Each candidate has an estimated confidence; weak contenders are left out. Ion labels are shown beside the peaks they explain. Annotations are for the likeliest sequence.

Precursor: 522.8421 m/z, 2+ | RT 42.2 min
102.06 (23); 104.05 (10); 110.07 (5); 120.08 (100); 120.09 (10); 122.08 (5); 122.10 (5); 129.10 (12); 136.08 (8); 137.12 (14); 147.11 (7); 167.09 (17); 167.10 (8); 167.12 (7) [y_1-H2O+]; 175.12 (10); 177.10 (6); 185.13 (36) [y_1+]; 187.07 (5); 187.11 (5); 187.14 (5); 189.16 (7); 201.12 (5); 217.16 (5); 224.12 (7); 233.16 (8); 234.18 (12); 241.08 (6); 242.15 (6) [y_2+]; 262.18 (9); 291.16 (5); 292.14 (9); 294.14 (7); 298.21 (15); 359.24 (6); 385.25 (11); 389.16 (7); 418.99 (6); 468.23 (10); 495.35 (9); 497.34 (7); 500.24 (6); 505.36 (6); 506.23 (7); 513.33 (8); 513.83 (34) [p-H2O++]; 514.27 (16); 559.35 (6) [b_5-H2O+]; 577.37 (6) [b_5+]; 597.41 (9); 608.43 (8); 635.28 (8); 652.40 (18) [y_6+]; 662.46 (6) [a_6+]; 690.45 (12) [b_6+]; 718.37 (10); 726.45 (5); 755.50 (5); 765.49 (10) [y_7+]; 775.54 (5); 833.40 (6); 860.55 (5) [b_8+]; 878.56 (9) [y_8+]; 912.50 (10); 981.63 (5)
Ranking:
#1 R(+10)LLPSLIGR(+10) (0.99)
Modified residues: a heavy SILAC label on R1 and a heavy SILAC label on R9
Chemical formula: C34[13C]12H85N7[15N]8O11
Theoretical neutral mass: 1043.6718 Da
Matched intensity: 23%
Bonds covered: 7 of 8
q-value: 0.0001
Taxon: Homo sapiens
Neutral mass: 1043.670 Da
Order not fixed by the main ion series: P4-S5

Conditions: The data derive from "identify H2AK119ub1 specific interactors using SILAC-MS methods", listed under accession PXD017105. This sample is of Homo sapiens origin. Recorded for this sample: strain: HEK293T; material: nuclear extract pull-down; extract: mononucleosome pull-down, in-gel digest; bait: H2AK119ub1 mononucleosome and unmodified H2A mononucleosome mixed. The protease here was trypsin. Mass spectrometer Q Exactive, fragmentation HCD.